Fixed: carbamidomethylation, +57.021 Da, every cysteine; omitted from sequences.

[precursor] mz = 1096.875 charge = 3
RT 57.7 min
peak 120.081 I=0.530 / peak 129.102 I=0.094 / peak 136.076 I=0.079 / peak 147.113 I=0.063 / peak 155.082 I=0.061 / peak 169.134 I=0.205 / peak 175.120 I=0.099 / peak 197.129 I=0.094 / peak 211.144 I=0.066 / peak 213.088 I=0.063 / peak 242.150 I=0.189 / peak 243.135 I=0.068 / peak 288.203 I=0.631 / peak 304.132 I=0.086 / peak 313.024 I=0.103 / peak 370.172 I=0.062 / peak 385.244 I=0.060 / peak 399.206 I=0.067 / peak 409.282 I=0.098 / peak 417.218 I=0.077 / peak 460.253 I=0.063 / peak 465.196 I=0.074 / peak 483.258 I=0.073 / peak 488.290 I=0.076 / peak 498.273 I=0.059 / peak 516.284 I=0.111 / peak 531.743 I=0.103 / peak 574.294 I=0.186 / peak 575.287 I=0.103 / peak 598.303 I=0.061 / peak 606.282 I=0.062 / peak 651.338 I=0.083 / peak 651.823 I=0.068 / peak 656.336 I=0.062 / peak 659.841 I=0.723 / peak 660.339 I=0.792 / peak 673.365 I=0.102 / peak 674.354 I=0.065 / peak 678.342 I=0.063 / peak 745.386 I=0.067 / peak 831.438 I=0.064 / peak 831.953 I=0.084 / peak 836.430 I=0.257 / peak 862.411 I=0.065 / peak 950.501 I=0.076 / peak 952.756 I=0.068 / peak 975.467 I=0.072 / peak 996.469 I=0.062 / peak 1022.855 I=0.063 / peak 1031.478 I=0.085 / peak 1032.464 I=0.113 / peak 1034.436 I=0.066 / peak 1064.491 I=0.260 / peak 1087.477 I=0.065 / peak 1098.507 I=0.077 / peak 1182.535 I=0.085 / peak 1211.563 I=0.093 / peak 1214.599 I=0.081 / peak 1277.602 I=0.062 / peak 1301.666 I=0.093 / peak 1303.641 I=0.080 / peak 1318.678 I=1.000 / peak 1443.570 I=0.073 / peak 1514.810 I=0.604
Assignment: MATLVMQSMAFLQ[+0.9840]SSFPVPGSQLYVNGDLR
Reliability: 90%
Competing matches: MATLVMQSMAFLQSSFPVPGSQLYVNGDLR as its M+1 isotope [5%]
A deamidated peptide is hard to tell from a heavier isotope of the unmodified one.
Molecular formula: C146H230N36O44S3 | Intensity explained: 75% | Cleavages seen: 15 of 29 | Species: Homo sapiens | Precursor neutral mass: 3287.603 Da
Ions assigned (best match): {"120.08": "immonium F", "136.08": "immonium Y", "155.08": "internal PG", "169.13": "internal PV-CO", "175.12": "y1", "197.13": "internal PV", "242.15": "internal QL", "243.14": "internal LQ[+0.9840]", "288.20": "y2", "304.13": "b3", "370.17": "internal PGSQ", "385.24": "internal ATLV", "399.21": "b4-H2O", "417.22": "b4", "460.25": "y4", "483.26": "internal PGSQL", "488.29": "a5", "498.27": "b5-H2O", "516.28": "b5", "574.29": "y5", "651.34": "y12-NH3²⁺", "656.34": "y6-NH3", "659.84": "y12²⁺", "660.34": "y12²⁺ 13C", "673.37": "y6", "831.44": "y15²⁺", "836.43": "y7", "862.41": "b8", "1064.49": "b10", "1211.56": "b11", "1301.67": "y12-NH3", "1318.68": "y12", "1514.81": "y14"}

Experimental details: The biological source of the sample is Homo sapiens. The proteins underwent trypsin digestion. The experiment used HCD for fragmentation.